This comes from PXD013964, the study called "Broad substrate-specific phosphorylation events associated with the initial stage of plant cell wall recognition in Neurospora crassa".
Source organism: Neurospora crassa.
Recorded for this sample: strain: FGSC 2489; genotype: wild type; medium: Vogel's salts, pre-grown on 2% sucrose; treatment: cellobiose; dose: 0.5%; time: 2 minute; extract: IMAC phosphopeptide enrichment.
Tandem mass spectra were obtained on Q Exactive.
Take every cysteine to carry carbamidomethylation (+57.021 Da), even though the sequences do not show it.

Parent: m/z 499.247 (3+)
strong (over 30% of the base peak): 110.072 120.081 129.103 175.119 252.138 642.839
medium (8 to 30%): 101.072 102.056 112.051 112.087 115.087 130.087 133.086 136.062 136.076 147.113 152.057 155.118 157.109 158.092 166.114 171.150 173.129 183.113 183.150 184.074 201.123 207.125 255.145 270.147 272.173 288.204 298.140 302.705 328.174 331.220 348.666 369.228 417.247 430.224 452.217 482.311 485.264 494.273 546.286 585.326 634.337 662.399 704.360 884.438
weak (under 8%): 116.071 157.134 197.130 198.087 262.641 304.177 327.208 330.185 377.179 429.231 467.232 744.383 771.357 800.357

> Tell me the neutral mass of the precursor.
1494.719 Da, the result of (m/z minus 1.00728) times 3.

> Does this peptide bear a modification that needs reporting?
Modified: yes (phosphorylation on S3).

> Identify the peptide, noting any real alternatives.
LDS[Phospho]LKLQDGDRR (0.99)

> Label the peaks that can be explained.
imm Q = 101.072; imm R-17 = 112.087; y1-18 = 157.109; y1-17 = 158.092; y2(2+) = 166.114; y1 = 175.119; a2 = 201.123; y4(2+) = 252.138; b3-98 = 298.140; y2 = 331.220; y7(2+) = 430.224; y4-18 = 485.264; y8(2+) = 494.273; y10-98(2+) = 585.326; y11-98(2+) = 642.839

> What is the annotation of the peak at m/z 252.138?
Ion y4(2+) is the peak at m/z 252.138: the last 4 residues (GDRR), charge 2+.

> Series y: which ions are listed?
y1, y2, y4, y7 and y8.